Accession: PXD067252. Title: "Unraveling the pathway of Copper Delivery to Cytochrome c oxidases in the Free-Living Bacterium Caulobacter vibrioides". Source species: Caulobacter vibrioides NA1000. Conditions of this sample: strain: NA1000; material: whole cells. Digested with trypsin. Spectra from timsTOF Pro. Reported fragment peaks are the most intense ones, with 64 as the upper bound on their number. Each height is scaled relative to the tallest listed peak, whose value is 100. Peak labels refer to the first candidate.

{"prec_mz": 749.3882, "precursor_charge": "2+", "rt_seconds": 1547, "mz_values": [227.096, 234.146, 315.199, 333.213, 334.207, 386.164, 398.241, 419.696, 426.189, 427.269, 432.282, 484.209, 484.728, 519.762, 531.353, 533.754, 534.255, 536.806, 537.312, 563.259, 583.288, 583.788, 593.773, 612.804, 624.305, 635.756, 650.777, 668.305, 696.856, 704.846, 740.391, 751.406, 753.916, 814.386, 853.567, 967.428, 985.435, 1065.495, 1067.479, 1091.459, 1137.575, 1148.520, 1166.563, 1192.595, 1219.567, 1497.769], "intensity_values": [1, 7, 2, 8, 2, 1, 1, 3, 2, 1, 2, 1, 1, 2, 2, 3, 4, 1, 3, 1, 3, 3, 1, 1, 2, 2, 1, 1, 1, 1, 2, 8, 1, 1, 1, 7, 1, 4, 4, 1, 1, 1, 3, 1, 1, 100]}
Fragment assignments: 234.15 [y2], 315.20 [y3-H2O], 333.21 [y3], 419.70 [b8^2+], 432.28 [y4], 484.21 [b9^2+], 531.35 [y5], 533.75 [b10^2+], 536.81 [y11^2+], 583.29 [b11^2+], 583.79 [b11^2+ isotope], 624.31 [b12-NH3^2+], 740.39 [prec-H2O^2+], 967.43 [b9], 1148.52 [b11-NH3], 1497.77 [prec]
Matches: {"YFDRGGAAEVVVSK": "probable, 90%"}
Molecular formula: C67H104N18O21
Calculated mass: 1496.7623 Da
Bonds covered: 6 of 13
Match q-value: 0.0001
Protein match: Ribosome hibernation promoting factor (hpf, A0A0H3CE34)
Residues: 31-44
Observed mass: 1496.762 Da
Residues whose order the peaks leave open: Y1-D3, R4-A8, S13-K14